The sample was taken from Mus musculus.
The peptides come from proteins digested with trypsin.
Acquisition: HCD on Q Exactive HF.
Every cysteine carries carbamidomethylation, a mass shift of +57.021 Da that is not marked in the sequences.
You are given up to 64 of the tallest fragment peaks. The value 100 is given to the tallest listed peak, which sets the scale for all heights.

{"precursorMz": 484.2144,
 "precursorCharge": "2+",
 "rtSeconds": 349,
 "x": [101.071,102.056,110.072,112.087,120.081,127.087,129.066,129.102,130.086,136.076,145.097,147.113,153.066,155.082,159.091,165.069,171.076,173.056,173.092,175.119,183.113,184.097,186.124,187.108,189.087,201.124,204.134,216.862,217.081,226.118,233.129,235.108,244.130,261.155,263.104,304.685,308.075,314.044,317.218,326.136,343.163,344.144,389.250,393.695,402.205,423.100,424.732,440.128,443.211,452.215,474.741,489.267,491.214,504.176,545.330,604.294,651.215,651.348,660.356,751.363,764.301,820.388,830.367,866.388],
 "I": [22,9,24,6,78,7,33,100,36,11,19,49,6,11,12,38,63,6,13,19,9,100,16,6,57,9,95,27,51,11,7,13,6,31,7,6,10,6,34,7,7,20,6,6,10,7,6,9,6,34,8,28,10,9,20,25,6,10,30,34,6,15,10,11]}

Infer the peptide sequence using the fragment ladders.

Neutral mass 966.414 Da (precursor m/z 484.2144, 2+).

The y ions, taken from the C-terminus, build up from water plus a proton (19.018):
y1 147.113: +128.095 = K
y2 204.134: +57.021 = G
y3 317.218: +113.084 = L/I
y? 545.330: +228.112 = a gap that could be D + L/I, or E + V, or M + P
y? 660.356: +115.026 = D
y? 820.388: +160.032 = C(+57.02)
What is left from the last y ion to MH+: 147.03 = M(+15.99)

b series | from N-terminus | start H+ (1.007):
b2 308.075: +307.068 = a gap that could be C(+57.02) + M(+15.99)
b3 423.100: +115.025 = D
b? 651.215: +228.115 = a gap that could be D + L/I, or E + V
b? 764.301: +113.086 = L/I
How far from the last b ion to MH+ minus water? 185.11 = a gap that could be G + K

Sequence with mass gaps: M[Oxidation]CD<gap 228.115>LGK. L is written for L/I.

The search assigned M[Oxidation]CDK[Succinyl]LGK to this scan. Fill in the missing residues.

228.115: K[Succinyl], 228.111 by calculation
Calculated mass 966.415 Da; observed 966.414 Da.

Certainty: high
Marked peaks:
ion	m/z
y1	147.11
y2	204.13
y3	317.22
y4	545.33
y5	660.36
y6	820.39
b2	308.08
b3	423.10
b4	651.22
b5	764.30
y1-18	129.10
y1-17	130.09
y2-18	186.12
y2-17	187.11
precursor-64^2+	452.22
int CDK[Succinyl]	504.18